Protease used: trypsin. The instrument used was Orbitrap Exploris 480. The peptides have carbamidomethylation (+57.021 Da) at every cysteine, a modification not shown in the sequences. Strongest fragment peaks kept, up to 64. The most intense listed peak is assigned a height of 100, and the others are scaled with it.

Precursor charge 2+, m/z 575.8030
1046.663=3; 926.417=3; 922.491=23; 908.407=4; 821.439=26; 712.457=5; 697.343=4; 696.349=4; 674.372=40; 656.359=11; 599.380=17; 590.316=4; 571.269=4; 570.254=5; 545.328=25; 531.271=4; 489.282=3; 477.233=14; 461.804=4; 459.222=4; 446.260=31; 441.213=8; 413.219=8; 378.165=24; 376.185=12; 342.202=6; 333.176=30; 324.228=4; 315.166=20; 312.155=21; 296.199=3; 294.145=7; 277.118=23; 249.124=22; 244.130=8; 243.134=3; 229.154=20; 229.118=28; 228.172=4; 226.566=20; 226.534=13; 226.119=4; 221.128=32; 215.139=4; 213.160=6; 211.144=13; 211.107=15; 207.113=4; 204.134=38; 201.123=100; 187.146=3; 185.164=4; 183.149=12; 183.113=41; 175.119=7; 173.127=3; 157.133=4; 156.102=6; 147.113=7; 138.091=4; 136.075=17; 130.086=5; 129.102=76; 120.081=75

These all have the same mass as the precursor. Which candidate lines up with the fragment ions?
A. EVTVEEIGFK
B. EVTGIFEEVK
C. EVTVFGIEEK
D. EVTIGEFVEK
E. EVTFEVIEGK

E - EVTFEVIEGK.

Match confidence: confident, 99%
Ions assigned:
201.12  a2
129.10  y1-H2O
120.08  Imm-F
674.37  y6
204.13  y2
221.13  TF-CO internal
446.26  y4
333.18  y3
229.12  b2
821.44  y7
545.33  y5
378.17  TFE internal
922.49  y8
277.12  FE internal
249.12  TF internal
312.16  b3-H2O
315.17  y3-H2O
211.11  b2-H2O
477.23  b4
376.19  FEV internal
656.36  y6-H2O
147.11  y1
342.20  EVI internal
213.16  VI internal
130.09  y1-NH3
185.16  VI-CO internal
215.14  IE-CO internal
459.22  b4-H2O
243.13  IE internal